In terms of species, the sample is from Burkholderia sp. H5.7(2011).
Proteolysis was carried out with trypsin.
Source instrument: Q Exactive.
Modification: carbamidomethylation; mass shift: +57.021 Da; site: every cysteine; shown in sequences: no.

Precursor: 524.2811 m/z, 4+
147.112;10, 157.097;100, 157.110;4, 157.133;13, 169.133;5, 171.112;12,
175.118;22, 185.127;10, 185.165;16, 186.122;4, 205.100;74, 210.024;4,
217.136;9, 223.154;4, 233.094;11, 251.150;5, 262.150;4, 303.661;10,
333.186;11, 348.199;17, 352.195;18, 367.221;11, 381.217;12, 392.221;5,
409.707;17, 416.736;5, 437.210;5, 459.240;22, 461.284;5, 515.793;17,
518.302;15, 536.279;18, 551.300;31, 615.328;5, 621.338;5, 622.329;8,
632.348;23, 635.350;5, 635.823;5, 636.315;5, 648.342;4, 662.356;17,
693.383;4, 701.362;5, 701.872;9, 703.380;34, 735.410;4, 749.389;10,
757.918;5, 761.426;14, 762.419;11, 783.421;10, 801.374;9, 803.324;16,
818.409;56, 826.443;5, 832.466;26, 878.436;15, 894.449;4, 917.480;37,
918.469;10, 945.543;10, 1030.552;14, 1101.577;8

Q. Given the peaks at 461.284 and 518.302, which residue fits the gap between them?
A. It works out to 57.018, which fits glycine (G) (residue mass 57.021).

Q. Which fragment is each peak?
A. {"a2": 205.100, "y8": 818.409, "y9": 917.480, "y7": 703.380, "y11^2": 551.300, "y6": 632.348, "y9^2": 459.240, "y1": 175.118, "y7^2": 352.195, "y10^2": 515.793, "PLH internal": 348.199, "y8^2": 409.707, "PLHISN internal": 662.356, "y5": 518.302, "y10": 1030.552, "AL-CO internal": 157.133, "VA internal": 171.112, "y3": 333.186, "b2": 233.094, "AL internal": 185.127, "y8-NH3": 801.374, "LH internal": 251.150, "y4": 461.284, "y18^3": 621.338, "y6-NH3": 615.328, "y16^2": 826.443, "y15^2": 757.918, "y14^2": 701.362, "y2": 262.150, "GK internal": 186.122, "LH-CO internal": 223.154, "b8": 894.449, "b6": 693.383}

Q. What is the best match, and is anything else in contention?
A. TMPLHISNVALVDANGKASR (confident, 99%)